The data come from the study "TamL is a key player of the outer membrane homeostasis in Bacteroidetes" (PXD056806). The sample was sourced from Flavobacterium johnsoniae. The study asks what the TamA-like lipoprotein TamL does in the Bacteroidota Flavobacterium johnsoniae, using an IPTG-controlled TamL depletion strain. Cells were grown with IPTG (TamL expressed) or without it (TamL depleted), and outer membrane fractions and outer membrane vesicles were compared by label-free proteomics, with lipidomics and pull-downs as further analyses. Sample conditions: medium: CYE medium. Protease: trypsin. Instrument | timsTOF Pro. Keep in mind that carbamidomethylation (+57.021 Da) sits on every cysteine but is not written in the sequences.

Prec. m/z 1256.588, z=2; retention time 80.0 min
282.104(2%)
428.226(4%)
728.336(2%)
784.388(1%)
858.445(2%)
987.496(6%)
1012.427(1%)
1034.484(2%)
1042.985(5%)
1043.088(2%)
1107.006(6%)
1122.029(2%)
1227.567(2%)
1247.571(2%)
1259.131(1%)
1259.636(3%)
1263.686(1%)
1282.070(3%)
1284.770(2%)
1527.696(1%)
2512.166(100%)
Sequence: IWQPSDFLPNSEGENFFEEVK 60%
Measured neutral mass: 2511.161 Da
Assignments:
282.104(2%) = unknown
428.226(4%) = b3+
728.336(2%) = unknown
784.388(1%) = unknown
858.445(2%) = unknown
987.496(6%) = b8+
1012.427(1%) = unknown
1034.484(2%) = unknown
1042.985(5%) = y18++
1043.088(2%) = unknown
1107.006(6%) = y19++
1122.029(2%) = unknown
1227.567(2%) = y10+
1247.571(2%) = precursor-H2O++
1259.131(1%) = unknown
1259.636(3%) = unknown
1263.686(1%) = unknown
1282.070(3%) = unknown
1284.770(2%) = unknown
1527.696(1%) = unknown
2512.166(100%) = precursor+